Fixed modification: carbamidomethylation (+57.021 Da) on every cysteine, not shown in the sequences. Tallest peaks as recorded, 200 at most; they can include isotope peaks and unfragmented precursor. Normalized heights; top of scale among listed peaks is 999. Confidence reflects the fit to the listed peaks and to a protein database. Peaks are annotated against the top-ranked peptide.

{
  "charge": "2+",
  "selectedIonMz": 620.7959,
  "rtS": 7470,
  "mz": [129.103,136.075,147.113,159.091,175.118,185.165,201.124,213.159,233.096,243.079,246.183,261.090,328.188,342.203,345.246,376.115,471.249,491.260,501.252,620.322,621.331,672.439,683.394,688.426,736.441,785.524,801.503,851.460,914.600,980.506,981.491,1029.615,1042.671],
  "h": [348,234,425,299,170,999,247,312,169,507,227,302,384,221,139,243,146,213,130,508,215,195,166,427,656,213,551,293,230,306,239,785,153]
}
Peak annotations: y1-H2O at 129.103 | y1 at 147.113 | a2 at 233.096 | b2-H2O at 243.079 | y2 at 246.183 | b2 at 261.090 | y3 at 345.246 | MED internal at 376.115 | y6 at 736.441 | y7 at 851.460 | y8 at 980.506
Shortlist:
1. [Acetyl]-SMEDPFFVVK 99%
Modifications: acetylation on the N-terminus; Mass error: -5.9 ppm; Bonds covered: 6 of 9; Protein match: Syntaxin-6 (Stx6, A0A9J7GY95); Position in protein: 2-11; Species: Cricetulus griseus; Precursor neutral mass: 1239.577 Da; Residues the ladder does not order: S1-M2, P5-F7
Probably co-isolated: VLDLIEVLVTK (2+), giving b2 at 213.159 | b3 at 328.188 | b6 at 683.394 | y6 at 688.426 | y7 at 801.503 | y9 at 1029.615

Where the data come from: Organism of origin: Cricetulus griseus. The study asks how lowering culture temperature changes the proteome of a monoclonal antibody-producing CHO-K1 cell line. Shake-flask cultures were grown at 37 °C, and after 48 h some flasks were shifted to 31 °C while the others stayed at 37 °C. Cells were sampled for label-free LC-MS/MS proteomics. Experimental condition: strain: CHO-K1 (monoclonal antibody producing); material: cells; medium: SFM-II; treatment: temperature shift to 31 °C. The proteins were cleaved with trypsin. Acquisition: HCD on Orbitrap Eclipse.